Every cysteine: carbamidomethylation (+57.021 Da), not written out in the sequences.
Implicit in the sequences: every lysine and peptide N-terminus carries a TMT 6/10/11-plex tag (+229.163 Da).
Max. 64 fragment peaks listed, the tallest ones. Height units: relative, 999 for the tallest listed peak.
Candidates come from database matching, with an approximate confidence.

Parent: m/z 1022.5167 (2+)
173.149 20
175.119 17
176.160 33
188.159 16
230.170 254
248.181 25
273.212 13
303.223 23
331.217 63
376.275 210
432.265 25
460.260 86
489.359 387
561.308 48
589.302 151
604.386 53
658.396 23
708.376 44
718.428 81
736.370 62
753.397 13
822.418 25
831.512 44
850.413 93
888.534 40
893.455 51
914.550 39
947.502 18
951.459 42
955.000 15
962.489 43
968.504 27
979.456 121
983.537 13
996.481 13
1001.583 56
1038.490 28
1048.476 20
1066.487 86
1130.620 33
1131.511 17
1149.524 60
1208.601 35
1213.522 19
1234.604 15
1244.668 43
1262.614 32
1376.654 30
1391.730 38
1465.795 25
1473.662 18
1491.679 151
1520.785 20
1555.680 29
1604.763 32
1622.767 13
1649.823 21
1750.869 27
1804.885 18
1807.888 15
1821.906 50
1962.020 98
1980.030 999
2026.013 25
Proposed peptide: TEEFNESM(+15.99)INDIK
Confidence: very strong, 99%
Also possible: -
Mods: oxidation on M8 | Elemental formula: C82[13C]8H144N18[15N]2O31S | Matched intensity: 59% | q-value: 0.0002 | Protein: Small ribosomal subunit protein bS1 (rpsA, Q99U14) | Protein positions: 2-14 | Organism: Staphylococcus aureus
Fragment annotation:
m/z 230.170: intact tag
m/z 303.223: a1
m/z 331.217: b1
m/z 376.275: y1
m/z 432.265: a2
m/z 460.260: b2
m/z 489.359: y2
m/z 561.308: a3
m/z 589.302: b3
m/z 604.386: y3
m/z 708.376: a4
m/z 718.428: y4
m/z 736.370: b4
m/z 822.418: a5
m/z 831.512: y5
m/z 850.413: b5
m/z 914.550: y6-CH4SO
m/z 951.459: a6
m/z 979.456: b6
m/z 1001.583: y7-CH4SO
m/z 1038.490: a7
m/z 1048.476: b7-H2O
m/z 1066.487: b7
m/z 1130.620: y8-CH4SO
m/z 1149.524: b8-CH4SO
m/z 1213.522: b8
m/z 1244.668: y9-CH4SO
m/z 1262.614: b9-CH4SO
m/z 1376.654: b10-CH4SO
m/z 1391.730: y10-CH4SO
m/z 1491.679: b11-CH4SO
m/z 1520.785: y11-CH4SO
m/z 1555.680: b11
m/z 1604.763: b12-CH4SO
m/z 1649.823: y12-CH4SO

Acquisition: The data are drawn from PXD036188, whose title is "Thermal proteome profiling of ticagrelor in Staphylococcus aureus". The sample material stems from Staphylococcus aureus. Sample details: tmt mix: ticagrelor doses and temperatures (2D thermal proteome profiling). enzyme=trypsin. MS/MS acquired on Q Exactive.